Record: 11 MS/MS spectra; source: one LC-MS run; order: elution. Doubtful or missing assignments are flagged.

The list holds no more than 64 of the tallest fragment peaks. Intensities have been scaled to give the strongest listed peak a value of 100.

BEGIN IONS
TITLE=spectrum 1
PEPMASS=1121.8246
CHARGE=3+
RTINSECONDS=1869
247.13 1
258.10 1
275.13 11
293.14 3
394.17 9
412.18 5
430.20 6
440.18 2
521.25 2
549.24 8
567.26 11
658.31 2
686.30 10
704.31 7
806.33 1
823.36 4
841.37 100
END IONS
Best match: none found

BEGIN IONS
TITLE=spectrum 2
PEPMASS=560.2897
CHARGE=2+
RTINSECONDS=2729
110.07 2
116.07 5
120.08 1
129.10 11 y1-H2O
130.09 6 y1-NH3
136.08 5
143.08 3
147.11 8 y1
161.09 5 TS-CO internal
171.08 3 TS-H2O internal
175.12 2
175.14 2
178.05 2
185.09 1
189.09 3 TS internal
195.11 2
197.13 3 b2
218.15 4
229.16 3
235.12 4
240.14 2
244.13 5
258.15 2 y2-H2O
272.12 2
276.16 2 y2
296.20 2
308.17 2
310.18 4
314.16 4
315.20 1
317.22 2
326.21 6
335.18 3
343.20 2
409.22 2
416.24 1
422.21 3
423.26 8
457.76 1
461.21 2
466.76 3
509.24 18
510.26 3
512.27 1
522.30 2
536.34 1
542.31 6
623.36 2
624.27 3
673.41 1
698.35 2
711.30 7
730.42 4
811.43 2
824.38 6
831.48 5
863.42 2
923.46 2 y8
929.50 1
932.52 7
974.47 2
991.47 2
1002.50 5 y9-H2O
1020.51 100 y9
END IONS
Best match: VPITSC[Carbamidomethyl]SVEK (confidence 45%)

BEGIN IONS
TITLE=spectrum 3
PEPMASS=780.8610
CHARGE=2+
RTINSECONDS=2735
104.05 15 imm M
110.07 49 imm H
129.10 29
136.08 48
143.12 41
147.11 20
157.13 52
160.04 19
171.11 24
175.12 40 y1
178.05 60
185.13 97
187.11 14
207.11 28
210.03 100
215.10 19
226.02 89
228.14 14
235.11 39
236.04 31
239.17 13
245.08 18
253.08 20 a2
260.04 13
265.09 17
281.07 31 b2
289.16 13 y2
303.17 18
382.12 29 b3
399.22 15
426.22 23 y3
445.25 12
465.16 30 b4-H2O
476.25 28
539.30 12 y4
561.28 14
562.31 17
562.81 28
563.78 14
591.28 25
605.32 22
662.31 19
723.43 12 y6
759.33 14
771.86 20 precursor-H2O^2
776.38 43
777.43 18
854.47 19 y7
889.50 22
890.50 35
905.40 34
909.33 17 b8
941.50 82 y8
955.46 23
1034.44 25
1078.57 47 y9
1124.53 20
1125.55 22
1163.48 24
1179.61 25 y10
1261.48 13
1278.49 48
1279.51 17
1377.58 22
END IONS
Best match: C[Pyro-carbamidomethyl]HTTHSMALIHNR (confidence 75%)

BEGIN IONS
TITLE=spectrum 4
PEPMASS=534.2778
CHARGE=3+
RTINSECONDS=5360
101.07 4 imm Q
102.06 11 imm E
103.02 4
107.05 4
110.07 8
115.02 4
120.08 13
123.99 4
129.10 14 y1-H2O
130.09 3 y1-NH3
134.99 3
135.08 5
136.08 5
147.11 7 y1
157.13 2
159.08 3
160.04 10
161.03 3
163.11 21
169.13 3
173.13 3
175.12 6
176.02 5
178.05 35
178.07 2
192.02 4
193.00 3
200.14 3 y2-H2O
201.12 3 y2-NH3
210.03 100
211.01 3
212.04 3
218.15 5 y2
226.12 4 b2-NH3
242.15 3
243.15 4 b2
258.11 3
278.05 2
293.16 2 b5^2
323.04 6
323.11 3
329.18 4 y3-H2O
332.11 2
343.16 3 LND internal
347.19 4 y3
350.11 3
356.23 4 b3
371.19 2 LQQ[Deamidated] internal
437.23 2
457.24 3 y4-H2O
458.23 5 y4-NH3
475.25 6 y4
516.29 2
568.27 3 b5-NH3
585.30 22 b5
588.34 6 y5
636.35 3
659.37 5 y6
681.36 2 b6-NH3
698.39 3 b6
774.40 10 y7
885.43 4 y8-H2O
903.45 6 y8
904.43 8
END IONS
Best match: NKLNDLEDALQQ[Deamidated]AK (confidence 95%)
Modifications: deamidation on Q12
Elemental formula: C67H113N19O26
Precursor mass error: +0.7 ppm
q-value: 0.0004
From protein: Keratin, type II cytoskeletal 1 (KRT1, P04264)
Taxon: Homo sapiens

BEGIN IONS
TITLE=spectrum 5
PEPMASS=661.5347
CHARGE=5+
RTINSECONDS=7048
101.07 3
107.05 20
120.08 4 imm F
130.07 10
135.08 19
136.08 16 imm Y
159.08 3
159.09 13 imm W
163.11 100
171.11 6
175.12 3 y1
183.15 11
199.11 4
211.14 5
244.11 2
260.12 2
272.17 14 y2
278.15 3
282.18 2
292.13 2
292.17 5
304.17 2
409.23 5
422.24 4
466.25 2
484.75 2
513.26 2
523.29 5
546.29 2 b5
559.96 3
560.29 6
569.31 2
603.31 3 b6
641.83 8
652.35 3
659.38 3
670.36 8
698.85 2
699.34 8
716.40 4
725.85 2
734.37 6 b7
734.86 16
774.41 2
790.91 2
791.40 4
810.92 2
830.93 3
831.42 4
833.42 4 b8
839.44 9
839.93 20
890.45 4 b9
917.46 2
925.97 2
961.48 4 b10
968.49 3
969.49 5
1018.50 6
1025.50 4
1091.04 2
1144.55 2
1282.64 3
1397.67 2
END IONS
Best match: DGILFGMVGAYDWGGSVLWLEGGHRLFPPR picked at isotope +1 (confidence 45%)

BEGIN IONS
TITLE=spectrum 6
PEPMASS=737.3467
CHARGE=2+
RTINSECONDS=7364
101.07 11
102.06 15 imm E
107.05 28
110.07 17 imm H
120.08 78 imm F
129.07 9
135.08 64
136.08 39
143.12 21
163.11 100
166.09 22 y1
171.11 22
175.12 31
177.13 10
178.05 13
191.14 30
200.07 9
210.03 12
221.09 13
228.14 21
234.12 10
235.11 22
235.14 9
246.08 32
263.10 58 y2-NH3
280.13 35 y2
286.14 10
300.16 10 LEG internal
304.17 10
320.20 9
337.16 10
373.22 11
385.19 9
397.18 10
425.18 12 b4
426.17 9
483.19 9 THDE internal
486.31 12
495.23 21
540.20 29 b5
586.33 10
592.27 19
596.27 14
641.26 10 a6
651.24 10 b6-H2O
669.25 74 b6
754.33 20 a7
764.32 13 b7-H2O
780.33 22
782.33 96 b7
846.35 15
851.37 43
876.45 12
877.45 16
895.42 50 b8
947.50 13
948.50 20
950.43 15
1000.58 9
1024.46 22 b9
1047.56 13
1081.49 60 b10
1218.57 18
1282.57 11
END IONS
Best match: ADTHDEILEGLNF (confidence 99%)
Modifications: none
Elemental formula: C64H96N16O24
Precursor mass error: +0.3 ppm
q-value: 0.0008
From protein: Alpha-1-antitrypsin (SERPINA1, P01009)
Taxon: Homo sapiens
Cleavage: one end was not made by the enzyme

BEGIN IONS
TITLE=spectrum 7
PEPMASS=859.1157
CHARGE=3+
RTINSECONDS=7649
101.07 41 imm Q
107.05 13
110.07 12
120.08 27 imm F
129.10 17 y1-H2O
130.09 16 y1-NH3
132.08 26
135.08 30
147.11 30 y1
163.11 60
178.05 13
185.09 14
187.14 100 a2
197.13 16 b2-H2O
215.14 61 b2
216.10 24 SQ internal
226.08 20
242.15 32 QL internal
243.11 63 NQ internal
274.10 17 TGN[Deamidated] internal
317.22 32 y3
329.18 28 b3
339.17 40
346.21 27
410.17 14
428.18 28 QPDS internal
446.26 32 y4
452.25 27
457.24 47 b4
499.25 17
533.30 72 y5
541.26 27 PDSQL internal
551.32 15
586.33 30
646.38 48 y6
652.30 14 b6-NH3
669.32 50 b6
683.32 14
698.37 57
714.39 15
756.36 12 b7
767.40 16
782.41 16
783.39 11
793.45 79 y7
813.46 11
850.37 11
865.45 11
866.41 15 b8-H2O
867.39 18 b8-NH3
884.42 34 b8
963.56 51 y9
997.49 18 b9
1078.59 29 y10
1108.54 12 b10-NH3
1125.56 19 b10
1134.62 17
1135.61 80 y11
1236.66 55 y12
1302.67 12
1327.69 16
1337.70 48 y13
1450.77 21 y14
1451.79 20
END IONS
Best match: TLNQPDSQLQLTTGN[Deamidated]GLFLSEGLK (confidence 99%)
Modifications: deamidation on N15
Elemental formula: C112H183N29O40
Precursor mass error: +2.9 ppm
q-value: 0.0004
From protein: Alpha-1-antitrypsin (SERPINA1, P01009)
Taxon: Homo sapiens

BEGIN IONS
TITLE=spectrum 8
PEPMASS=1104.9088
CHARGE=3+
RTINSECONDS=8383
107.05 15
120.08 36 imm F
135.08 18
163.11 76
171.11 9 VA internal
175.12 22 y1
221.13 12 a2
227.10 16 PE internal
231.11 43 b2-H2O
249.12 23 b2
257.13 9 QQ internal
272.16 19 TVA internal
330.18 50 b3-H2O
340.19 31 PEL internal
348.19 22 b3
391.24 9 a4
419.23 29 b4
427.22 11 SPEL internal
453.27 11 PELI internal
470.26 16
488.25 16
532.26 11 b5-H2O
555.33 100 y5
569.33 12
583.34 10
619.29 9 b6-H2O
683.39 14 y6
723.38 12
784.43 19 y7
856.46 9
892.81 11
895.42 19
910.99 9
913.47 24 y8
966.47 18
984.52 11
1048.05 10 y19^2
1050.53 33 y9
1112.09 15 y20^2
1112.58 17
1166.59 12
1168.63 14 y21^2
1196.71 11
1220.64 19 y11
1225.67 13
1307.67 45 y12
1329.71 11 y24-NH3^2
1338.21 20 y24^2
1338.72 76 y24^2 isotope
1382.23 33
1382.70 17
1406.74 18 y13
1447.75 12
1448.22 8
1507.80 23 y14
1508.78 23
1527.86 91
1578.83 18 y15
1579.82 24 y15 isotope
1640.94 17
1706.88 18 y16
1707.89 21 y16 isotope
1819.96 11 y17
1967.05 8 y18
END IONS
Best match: FTVAMSPELIQQFLQATVSGLHETQPPSVR picked at isotope +1 (confidence 55%) / FTVAMSPELIQ[Deamidated]QFLQATVSGLHETQPPSVR (confidence 20%) / FTVAMSPELIQQFLQ[Deamidated]ATVSGLHETQPPSVR (confidence 5%)

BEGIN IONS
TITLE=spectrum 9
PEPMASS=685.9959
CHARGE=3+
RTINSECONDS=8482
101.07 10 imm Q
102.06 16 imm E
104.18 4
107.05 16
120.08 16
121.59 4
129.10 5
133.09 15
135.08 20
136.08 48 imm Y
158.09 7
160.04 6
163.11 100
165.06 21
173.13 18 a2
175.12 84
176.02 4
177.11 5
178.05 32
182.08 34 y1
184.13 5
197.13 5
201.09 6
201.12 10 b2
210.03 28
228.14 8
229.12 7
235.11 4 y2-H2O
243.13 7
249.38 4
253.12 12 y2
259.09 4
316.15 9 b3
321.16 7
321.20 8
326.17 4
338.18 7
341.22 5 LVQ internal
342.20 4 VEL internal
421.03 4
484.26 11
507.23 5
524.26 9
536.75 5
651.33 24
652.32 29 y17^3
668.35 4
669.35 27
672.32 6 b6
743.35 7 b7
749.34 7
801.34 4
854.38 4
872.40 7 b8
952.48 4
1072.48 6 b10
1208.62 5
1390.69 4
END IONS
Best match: TVDLQDAEEAVELVQYAY (confidence 90%)
Modifications: none
Elemental formula: C91H138N20O34
Precursor mass error: -1.2 ppm
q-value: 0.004
From protein: DNA replication licensing factor MCM3 (MCM3, P25205)
Taxon: Homo sapiens
Cleavage: one end was not made by the enzyme

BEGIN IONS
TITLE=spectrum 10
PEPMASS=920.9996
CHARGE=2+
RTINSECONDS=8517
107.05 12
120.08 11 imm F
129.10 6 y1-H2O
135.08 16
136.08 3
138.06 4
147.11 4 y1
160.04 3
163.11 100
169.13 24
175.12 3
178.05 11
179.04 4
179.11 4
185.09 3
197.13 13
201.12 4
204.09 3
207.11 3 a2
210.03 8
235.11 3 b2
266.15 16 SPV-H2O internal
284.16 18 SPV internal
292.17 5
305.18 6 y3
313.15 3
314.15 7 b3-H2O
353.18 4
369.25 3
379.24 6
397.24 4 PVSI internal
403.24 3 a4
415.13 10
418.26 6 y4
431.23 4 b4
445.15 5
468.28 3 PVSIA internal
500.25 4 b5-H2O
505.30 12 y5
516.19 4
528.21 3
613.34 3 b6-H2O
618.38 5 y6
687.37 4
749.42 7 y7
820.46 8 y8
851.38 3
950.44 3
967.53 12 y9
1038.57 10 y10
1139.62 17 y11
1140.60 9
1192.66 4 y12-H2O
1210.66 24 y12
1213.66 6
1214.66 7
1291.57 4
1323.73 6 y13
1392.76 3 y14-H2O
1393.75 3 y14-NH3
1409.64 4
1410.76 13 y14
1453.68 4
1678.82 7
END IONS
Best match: FSPVSIATAFAMLSLGTK (confidence 99%)
Modifications: none
Elemental formula: C85H137N19O24S
Precursor mass error: +2.3 ppm
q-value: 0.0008
From protein: Alpha-1-antitrypsin (SERPINA1, P01009)
Taxon: Homo sapiens
Cleavage: one end was not made by the enzyme

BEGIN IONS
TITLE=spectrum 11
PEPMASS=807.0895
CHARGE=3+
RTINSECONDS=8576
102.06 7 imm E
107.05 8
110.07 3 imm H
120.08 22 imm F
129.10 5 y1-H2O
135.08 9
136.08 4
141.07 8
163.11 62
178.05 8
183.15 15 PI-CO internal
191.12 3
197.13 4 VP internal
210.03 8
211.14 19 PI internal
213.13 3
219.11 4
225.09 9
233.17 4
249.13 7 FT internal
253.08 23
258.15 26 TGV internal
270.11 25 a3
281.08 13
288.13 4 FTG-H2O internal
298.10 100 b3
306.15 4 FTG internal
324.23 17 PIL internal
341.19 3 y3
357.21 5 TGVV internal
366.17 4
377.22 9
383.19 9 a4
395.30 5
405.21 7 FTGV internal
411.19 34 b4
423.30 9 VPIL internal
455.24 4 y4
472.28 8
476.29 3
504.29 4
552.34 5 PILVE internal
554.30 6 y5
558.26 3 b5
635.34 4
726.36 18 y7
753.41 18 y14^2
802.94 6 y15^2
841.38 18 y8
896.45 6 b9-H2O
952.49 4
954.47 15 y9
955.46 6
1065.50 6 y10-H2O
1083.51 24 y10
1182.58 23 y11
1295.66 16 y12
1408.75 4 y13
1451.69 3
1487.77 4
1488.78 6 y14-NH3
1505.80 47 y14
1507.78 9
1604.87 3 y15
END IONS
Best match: GEE[Dehydrated]LFTGVVPILVELDGDVNGHK (confidence 45%) / GE[Dehydrated]ELFTGVVPILVELDGDVNGHK (confidence 45%)
These differ only in where the modification sits.
From protein: Green fluorescent protein (GFP, P42212)
Taxon: Aequorea victoria

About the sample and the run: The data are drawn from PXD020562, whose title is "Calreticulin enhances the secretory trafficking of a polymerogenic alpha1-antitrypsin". Organism: Homo sapiens. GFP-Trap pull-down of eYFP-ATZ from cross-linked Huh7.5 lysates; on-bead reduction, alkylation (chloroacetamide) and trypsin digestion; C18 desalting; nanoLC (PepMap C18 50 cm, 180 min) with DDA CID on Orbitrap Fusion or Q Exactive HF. Conditions of this sample: strain: Huh7.5; material: hepatoma cells; treatment: transfected with eYFP-ATZ; extract: GFP-Trap pull-down of eYFP-ATZ. Digestion of the proteins employed trypsin. Fragmentation method: HCD.